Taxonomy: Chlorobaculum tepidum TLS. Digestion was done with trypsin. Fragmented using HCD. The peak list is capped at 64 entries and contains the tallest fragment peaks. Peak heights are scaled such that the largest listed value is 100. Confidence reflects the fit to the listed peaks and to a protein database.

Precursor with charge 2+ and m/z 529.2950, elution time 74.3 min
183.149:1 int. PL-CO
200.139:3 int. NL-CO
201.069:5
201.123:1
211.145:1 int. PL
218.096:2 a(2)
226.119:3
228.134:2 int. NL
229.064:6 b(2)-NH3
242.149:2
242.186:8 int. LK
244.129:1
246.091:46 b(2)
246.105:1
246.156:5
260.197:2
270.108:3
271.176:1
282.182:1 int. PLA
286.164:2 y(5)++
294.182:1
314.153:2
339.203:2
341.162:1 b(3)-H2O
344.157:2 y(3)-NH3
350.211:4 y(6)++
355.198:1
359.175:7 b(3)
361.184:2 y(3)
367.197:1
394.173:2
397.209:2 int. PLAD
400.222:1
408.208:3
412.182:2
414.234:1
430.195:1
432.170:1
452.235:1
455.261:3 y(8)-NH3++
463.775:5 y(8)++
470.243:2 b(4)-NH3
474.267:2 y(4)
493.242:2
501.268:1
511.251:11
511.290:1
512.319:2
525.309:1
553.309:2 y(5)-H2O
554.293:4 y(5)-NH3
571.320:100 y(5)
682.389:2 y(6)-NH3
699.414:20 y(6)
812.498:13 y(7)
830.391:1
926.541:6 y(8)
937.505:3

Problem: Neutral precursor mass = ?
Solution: Multiplying (m/z − 1.00728) by 2 gives a neutral mass of 1056.575 Da.

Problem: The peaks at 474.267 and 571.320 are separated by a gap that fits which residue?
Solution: Taking the difference yields 97.053, in agreement with proline (P), residue mass 97.053.

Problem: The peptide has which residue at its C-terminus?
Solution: Arginine, symbol R.

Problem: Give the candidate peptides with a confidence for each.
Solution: MNLKPLADR
Estimated confidence: secure

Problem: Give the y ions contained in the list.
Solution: y3, y4, y5, y6, y7 and y8.

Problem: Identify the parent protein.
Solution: Co-chaperonin GroES (groES, Q8KF03), residues 1 to 9.

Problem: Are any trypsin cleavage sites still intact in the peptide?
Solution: No, none.